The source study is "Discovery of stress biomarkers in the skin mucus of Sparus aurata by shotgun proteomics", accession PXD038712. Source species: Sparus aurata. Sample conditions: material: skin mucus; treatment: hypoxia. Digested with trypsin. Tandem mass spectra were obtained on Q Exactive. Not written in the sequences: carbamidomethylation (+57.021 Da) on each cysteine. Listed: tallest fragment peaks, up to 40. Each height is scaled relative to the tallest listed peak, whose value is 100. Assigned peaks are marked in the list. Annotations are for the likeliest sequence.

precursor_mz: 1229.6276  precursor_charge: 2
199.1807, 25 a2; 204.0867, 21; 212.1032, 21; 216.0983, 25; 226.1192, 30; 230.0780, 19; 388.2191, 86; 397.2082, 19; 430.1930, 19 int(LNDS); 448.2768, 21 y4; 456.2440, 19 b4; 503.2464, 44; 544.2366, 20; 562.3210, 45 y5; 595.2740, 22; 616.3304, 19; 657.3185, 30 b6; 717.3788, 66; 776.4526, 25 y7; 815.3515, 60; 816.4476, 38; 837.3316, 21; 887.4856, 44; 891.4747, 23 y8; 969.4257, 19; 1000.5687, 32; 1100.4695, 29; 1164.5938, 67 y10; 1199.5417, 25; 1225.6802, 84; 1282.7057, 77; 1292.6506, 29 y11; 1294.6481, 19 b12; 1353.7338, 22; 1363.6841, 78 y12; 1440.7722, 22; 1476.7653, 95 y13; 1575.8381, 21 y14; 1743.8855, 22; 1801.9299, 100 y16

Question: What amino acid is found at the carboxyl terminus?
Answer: Lysine (K).

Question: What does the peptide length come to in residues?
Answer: 22 residues long.

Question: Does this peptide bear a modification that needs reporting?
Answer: None.

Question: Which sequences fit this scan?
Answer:
* LLNDSNPEVLAQSWDTINSITK | 99%

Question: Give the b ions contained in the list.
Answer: b4, b6 and b12.